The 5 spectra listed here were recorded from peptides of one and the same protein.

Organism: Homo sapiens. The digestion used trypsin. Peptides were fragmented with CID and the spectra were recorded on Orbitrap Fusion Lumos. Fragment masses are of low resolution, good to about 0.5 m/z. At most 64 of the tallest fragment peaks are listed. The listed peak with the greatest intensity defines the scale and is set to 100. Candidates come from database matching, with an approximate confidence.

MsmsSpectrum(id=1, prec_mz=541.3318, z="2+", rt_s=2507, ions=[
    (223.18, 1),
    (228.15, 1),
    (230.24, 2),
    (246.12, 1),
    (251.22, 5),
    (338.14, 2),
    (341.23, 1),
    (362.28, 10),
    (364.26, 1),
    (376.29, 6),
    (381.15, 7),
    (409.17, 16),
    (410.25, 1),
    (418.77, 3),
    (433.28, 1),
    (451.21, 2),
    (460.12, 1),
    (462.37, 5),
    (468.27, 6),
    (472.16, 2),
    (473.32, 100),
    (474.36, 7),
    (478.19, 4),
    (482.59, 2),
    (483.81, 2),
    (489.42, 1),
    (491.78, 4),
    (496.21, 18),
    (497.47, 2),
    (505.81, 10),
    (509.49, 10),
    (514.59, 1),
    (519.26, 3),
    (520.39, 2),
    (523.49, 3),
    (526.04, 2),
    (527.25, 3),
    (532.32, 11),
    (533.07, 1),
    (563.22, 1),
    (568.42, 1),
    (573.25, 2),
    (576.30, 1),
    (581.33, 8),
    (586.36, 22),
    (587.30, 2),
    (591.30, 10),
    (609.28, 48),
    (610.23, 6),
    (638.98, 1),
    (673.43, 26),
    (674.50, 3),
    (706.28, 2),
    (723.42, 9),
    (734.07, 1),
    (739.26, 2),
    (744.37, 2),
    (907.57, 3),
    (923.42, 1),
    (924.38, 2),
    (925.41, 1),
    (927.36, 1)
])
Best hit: SASLHLPK(tmt), probability 0.99
Peak identities:
473.32 y2+
609.28 b6+
586.36 y3+
496.21 b5+
532.32 precursor-H2O++
591.30 b6-H2O+
362.28 y4++
723.42 y4+
581.33 a6+
474.36 y2+ M+1
376.29 y1+
610.23 b6+ M+1
468.27 a5+
462.37 y6++
478.19 b5-H2O+
418.77 y5++
587.30 y3+ M+1

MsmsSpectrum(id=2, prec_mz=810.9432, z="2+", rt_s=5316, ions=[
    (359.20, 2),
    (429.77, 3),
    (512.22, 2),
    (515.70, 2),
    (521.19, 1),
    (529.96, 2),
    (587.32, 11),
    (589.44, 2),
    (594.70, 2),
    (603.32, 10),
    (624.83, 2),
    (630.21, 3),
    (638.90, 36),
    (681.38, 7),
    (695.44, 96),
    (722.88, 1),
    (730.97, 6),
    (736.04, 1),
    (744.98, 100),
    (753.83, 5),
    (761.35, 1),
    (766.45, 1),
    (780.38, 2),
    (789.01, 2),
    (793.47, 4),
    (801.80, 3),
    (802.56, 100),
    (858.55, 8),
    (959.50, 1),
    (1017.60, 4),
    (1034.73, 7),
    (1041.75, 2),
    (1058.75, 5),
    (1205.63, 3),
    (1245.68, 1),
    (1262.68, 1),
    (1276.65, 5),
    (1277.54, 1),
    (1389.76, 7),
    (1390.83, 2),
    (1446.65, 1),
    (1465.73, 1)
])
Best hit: (tmt)-ELDRDTVFALVN, probability 0.99
Peak identities:
744.98 b11++
695.44 b10++
638.90 b9++
587.32 b3+
603.32 b8++
858.55 b5+
1034.73 y9+
1389.76 b10+
1276.65 b9+
1058.75 b7+
1017.60 y9-NH3+
1205.63 b8+
801.80 precursor-H2O++
529.96 b7++
1390.83 b10+ M+1
359.20 b1+
1277.54 b9+ M+1
959.50 b6+

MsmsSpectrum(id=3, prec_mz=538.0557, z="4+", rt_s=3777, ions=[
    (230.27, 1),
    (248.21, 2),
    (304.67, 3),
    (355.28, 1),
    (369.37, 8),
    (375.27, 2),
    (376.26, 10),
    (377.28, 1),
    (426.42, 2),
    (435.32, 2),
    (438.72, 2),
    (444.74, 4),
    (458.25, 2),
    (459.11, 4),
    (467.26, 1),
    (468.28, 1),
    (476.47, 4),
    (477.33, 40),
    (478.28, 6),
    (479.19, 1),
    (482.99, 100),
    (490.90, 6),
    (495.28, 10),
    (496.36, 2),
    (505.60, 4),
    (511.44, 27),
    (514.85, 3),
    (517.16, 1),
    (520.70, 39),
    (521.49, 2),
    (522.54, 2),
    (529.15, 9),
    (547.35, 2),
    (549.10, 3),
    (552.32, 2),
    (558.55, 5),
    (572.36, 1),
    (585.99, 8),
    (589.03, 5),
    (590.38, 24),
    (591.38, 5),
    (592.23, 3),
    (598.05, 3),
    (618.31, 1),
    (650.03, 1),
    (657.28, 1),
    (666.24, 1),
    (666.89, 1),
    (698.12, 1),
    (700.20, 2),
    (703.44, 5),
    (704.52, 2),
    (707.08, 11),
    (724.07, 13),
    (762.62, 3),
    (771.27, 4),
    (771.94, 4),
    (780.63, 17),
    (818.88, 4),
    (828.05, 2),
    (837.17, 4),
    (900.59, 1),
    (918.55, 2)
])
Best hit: (tmt)-QHLENELTHDIITK(tmt), probability 0.99
Peak identities:
482.99 b10+++
477.33 y2+
520.70 b11+++
590.38 y3+
780.63 b11++
724.07 b10++
707.08 y10++
376.26 y1+
495.28 b2+
529.15 y7++
369.37 b4++
490.90 b6++
703.44 y4+
837.17 b12++
304.67 b3++
426.42 b5++
496.36 b2+ M+1
704.52 y4+ M+1
377.28 y1+ M+1

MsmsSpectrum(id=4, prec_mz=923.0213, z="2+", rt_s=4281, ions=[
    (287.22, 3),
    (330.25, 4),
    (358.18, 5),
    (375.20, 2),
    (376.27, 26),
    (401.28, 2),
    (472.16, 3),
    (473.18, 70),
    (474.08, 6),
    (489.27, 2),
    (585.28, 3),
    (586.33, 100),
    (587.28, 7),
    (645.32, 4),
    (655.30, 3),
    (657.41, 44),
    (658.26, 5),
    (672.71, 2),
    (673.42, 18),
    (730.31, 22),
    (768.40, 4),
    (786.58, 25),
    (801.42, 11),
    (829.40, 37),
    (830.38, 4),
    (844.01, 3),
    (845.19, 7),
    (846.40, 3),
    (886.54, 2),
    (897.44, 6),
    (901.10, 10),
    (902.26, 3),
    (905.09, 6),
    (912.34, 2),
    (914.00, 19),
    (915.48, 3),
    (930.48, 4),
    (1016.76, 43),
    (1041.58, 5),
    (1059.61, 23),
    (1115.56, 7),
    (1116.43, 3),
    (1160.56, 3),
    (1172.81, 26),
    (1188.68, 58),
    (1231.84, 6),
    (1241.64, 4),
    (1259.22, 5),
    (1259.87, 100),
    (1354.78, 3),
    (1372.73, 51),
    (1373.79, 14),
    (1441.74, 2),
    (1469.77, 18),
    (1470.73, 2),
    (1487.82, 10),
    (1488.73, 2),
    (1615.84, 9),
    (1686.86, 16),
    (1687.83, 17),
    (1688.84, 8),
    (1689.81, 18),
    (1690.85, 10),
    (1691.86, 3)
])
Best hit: (tmt)-GADLSGVTEEAPLK(tmt), probability 0.99
Peak identities:
1259.87 y10+
586.33 y3+ or b4+
473.18 b3+
1188.68 b10+
1372.73 y11+
657.41 y4+
1016.76 y7+
829.40 b7+
376.27 y1+
1172.81 y9+
786.58 y5+
1059.61 b9+
730.31 b6+
914.00 precursor-H2O++
673.42 b5+
1469.77 b13+
1373.79 y11+ M+1
801.42 a7+
1487.82 y12+
1115.56 y8+
897.44 y6-H2O+
474.08 b3+ M+1
658.26 y4+ M+1
1041.58 b9-H2O+
768.40 y5-H2O+
645.32 a5+
830.38 b7+ M+1
330.25 a2+
930.48 b8+
1160.56 a10+
655.30 b5-H2O+
1354.78 y11-H2O+
915.48 y6+
287.22 b1+
1116.43 y8+ M+1
1441.74 a13+
489.27 y2+
1488.73 y12+ M+1

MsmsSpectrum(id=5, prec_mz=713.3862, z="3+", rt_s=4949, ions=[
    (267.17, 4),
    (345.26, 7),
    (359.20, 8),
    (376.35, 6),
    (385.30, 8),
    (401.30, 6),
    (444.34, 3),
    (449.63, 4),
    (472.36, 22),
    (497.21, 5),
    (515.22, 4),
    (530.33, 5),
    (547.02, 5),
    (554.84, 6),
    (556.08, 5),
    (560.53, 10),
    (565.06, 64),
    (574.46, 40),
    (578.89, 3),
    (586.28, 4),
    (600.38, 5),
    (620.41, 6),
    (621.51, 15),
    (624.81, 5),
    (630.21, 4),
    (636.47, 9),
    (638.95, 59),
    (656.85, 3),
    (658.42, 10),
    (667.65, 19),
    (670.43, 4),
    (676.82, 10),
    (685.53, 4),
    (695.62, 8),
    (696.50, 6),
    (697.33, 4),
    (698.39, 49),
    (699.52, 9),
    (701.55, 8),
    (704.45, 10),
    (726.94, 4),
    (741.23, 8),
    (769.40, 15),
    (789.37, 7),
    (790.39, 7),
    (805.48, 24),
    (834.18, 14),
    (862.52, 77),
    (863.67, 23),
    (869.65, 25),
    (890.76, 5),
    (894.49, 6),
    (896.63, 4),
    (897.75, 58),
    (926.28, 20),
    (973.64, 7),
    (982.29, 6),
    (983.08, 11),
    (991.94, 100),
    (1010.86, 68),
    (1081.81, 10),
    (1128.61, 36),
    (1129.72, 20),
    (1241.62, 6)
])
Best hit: (tmt)-EIPEAQIHEGFQELLR, probability 0.99
Peak identities:
862.52 y7+
565.06 y9++
638.95 b9++
698.39 b4+
574.46 b8++
1128.61 y9+
869.65 b13++
805.48 y6+
863.67 y7+ M+1
472.36 b2+
1129.72 y9+ M+1
926.28 b14++
667.65 b10++
621.51 y10++
769.40 b5+
834.18 y14++
658.42 y5+
699.52 b4+ M+1
385.30 b5++
741.23 b11++
359.20 b1+
401.30 y3+
1241.62 y10+
530.33 y4+
890.76 y15++
670.43 a4+
685.53 y11++
444.34 a2+

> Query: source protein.
Alpha-1-antitrypsin (SERPINA1, P01009).

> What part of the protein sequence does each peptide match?
EIPEAQIHEGFQELLR (110-125), ELDRDTVFALVN (199-210), QHLENELTHDIITK (285-298), SASLHLPK (307-314), GADLSGVTEEAPLK (339-352).

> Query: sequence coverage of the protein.
A total of 64 of 418 residues (15%).